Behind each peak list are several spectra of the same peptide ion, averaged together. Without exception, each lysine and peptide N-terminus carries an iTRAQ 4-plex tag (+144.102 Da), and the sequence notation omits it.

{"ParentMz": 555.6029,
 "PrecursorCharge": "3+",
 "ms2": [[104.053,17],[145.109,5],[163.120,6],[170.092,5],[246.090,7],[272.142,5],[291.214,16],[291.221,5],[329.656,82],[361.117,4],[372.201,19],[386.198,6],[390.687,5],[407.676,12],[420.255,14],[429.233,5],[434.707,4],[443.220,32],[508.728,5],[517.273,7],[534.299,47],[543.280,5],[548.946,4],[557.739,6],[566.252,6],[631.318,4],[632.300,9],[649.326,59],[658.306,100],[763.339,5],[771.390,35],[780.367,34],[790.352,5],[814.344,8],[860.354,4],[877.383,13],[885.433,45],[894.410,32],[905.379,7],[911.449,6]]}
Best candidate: HFNDINMDNEK (0.99)
Modifications: only the fixed ones | Theoretical neutral mass: 1663.7868 Da | Explained intensity: 87% | Bonds covered: 9 of 10 | Order not fixed by the main ion series: H1-F2
What each peak is:
  291.21 y1
  420.26 y2
  534.30 y3
  649.33 y4
  780.37 y5
  390.69 y5^2+
  894.41 y6
  429.23 b2
  543.28 b3
  272.14 b3^2+
  658.31 b4
  329.66 b4^2+
  771.39 b5
  386.20 b5^2+
  885.43 b6
  443.22 b6^2+
  566.25 b8^2+
  517.27 y3-NH3
  631.32 y4-H2O
  632.30 y4-NH3
  763.34 y5-NH3
  877.38 y6-NH3
  434.71 b6-NH3^2+
  557.74 b8-NH3^2+
  246.09 int(NM)
  361.12 int(NMD)
  104.05 M immonium
  145.11 intact tag

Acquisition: Species of origin: Plasmodium falciparum. Fragmentation was carried out by HCD.